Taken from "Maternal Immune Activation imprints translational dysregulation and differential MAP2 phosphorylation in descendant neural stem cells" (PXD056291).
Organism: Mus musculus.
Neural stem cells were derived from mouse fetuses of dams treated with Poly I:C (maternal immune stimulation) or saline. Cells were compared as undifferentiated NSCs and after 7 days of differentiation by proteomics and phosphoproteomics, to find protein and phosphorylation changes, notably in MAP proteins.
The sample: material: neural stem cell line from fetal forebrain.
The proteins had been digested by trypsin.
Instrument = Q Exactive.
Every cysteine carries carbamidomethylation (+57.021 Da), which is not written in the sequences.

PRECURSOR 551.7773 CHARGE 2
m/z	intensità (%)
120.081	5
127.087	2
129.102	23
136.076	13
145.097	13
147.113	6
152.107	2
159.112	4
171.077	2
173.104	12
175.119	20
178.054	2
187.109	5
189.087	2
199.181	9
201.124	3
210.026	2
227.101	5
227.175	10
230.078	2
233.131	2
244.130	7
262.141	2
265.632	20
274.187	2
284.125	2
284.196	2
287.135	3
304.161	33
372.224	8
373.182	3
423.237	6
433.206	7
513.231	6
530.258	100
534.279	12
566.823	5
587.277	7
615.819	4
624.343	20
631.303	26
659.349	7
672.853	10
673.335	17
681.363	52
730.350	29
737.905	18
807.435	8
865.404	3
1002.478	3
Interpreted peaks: y1 (175.12) | y2 (304.16) | y5 (587.28) | b4 (372.22) | b7 (631.30) | y2-NH3 (287.14)
Matches:
  KVGSSGDAPER (prob. 99%)
PTMs: none | Calculated mass: 1101.5415 Da | Error: -1.3 ppm | Matched intensity: 17% | Precursor neutral mass: 1101.540 Da